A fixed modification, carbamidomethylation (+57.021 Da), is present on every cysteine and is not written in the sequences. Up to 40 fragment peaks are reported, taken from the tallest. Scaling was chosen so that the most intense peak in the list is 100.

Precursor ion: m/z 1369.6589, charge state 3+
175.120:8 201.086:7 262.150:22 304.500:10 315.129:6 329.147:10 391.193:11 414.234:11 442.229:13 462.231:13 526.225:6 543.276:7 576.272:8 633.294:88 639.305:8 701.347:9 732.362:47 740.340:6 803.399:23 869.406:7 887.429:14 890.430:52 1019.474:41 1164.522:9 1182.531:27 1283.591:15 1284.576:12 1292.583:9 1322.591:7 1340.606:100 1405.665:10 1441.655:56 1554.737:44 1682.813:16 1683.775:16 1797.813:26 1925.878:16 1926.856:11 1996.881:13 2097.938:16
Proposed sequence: not identified

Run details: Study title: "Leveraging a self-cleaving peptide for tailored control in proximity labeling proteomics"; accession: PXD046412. Source organism: Homo sapiens. Conditions of this sample: material: cells; extract: streptavidin pull-down of biotinylated proteins. Digestion protease: trypsin. The instrument used was Q Exactive HF. Note that fragments of known charge are reported as if singly charged.